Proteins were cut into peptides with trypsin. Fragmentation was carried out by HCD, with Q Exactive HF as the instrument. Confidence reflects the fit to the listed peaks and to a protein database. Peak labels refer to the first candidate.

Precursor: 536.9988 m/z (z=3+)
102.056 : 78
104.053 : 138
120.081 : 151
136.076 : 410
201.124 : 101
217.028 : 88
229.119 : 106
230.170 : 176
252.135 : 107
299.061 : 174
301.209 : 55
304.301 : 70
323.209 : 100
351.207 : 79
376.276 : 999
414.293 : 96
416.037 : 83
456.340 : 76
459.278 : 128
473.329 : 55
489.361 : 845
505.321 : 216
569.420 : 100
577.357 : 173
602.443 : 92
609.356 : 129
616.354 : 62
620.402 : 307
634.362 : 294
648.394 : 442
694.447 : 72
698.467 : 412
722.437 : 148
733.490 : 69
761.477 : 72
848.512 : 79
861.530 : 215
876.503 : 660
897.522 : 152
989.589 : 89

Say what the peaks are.
y1 376.276, y2 489.361, b6 876.503, b4 648.394, immonium Y 136.076, y3 620.402, whole tag 230.170, b3 577.357, immonium M 104.053, int ID 229.119, int ID-CO 201.124, b2 414.293, b7 989.589, y5 848.512, b5 761.477, y4 733.490, b1 301.209

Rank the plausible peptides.
- [TMT6plex]-AIYAIDLMLK[TMT6plex]	0.99

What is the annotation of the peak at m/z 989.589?
The ion b7 gives the peak at m/z 989.589; it corresponds to the first 7 residues (AIYAIDL), charge 1+.

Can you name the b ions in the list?
b1, b2, b3, b4, b5, b6 and b7.

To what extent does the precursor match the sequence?
The calculated m/z equals 536.9982; accordingly, the error equals +1.2 ppm.